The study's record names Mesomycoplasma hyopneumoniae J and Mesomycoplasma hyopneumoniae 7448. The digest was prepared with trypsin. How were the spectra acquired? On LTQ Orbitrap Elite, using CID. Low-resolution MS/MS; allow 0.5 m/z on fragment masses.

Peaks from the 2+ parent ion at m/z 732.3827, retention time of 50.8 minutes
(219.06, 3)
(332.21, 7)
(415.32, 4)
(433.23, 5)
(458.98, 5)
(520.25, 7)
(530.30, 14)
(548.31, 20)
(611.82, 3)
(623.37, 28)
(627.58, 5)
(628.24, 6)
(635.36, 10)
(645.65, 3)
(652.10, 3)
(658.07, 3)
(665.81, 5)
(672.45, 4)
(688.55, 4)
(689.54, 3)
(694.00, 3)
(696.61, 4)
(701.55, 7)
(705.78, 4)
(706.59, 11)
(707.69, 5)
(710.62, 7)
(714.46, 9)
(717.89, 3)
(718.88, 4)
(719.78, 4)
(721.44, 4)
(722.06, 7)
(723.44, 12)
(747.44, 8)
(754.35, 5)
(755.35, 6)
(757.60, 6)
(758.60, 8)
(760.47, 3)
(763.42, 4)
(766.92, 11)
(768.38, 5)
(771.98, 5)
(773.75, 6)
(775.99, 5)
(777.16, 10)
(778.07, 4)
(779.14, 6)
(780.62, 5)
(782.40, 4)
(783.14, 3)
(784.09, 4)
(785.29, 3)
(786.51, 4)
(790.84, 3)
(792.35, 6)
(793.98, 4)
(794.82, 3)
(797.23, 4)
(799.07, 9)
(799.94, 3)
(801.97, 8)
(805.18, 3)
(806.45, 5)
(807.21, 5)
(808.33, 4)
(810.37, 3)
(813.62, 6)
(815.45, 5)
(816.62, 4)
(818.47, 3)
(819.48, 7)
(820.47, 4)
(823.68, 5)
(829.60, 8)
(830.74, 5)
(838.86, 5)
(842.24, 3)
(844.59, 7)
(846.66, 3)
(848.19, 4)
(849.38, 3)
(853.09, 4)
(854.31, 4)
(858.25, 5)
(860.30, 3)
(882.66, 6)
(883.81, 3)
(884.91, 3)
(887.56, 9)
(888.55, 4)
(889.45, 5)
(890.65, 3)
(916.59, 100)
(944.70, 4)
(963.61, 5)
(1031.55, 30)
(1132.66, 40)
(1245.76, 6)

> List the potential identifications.
AFITDPIADMLTR (confident)

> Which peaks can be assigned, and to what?
635.36 = y5, 706.59 = y6, 819.48 = y7, 916.59 = y8, 1031.55 = y9, 1132.66 = y10, 1245.76 = y11, 623.37 = y11²⁺, 219.06 = b2, 332.21 = b3, 433.23 = b4, 548.31 = b5, 758.60 = b7, 829.60 = b8, 415.32 = b4-H2O, 530.30 = b5-H2O, 723.44 = prec-H2O²⁺, 707.69 = y6 isotope, 820.47 = y7 isotope